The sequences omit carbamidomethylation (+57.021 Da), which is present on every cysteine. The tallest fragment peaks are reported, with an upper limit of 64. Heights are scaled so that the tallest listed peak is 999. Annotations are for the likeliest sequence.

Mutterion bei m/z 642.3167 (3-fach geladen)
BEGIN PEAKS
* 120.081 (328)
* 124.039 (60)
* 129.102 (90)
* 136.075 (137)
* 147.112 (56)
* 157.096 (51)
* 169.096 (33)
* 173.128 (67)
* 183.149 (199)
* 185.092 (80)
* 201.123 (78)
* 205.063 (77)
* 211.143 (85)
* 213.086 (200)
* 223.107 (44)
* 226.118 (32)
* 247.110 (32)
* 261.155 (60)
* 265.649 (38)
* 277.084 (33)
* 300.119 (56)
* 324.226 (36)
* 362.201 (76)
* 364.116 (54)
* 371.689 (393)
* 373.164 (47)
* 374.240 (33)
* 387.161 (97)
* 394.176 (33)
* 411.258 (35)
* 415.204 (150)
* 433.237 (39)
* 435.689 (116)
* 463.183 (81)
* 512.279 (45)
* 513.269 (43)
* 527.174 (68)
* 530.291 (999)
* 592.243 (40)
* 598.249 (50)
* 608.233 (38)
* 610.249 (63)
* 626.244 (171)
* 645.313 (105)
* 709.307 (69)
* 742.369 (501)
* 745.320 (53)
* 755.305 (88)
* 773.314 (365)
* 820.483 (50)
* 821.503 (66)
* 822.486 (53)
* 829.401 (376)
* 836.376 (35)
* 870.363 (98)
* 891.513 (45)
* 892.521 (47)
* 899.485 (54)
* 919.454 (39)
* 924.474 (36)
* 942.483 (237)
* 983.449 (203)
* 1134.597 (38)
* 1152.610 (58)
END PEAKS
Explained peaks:
147.112: y1 +K
261.155: y2 +N
362.201: y3 +T
433.237: y4 +A
530.291: y5 +P
265.649: y5++
645.313: y6 +D
742.369: y7 +P
371.689: y7++
829.401: y8 +S
415.204: y8++
942.483: y9 +L
1152.610: y11 +PI
527.174: b4
626.244: b5 +V
773.314: b6 +F
870.363: b7 +P
983.449: b8 +I
129.102: y1-H2O
512.279: y5-H2O
513.269: y5-NH3
924.474: y9-H2O
463.183: b4-CH4SO
608.233: b5-H2O
755.305: b6-H2O
919.454: b8-CH4SO
223.107: a2
598.249: a5
745.320: a6
157.096: internal SP-CO
169.096: internal PA
173.128: internal LS-CO
183.149: internal PI-CO
185.092: internal SP
201.123: internal LS
211.143: internal PI
213.086: internal PD
247.110: internal M[Oxidation]V
277.084: internal EM[Oxidation]
300.119: internal SPD
324.226: internal PIL
364.116: internal SEM[Oxidation]
394.176: internal M[Oxidation]VF
411.258: internal PILS
120.081: F immonium
136.075: Y immonium
Candidate: YSEM[Oxidation]VFPILSPDPATNK
Confidence in the match: 0.99
Close rivals: none
Modified residues: oxidation on M4 | Formula: C87H133N19O28S | Calculated mass: 1923.9288 Da | Share of listed intensity explained: 86% | Backbone bonds with an ion: 13 of 16 | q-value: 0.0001 | Residues the ladder does not order: Y1-M4

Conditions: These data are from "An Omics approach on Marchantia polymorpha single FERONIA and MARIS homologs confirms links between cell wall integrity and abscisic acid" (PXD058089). This sample is of Marchantia polymorpha origin. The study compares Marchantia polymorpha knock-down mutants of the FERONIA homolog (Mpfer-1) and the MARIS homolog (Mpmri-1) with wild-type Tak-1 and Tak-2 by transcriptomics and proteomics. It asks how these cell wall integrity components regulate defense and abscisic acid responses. The sample: run type: fraction series; material: thallus with rhizoids; pooled conditions: Tak-1, Tak-2, Mpfer-1, Mpmri-1; extract: strong cation exchange fractionation; fraction: SCX fraction 5. Cleaved with trypsin. Fragment spectra were generated by HCD and measured on Q Exactive Plus.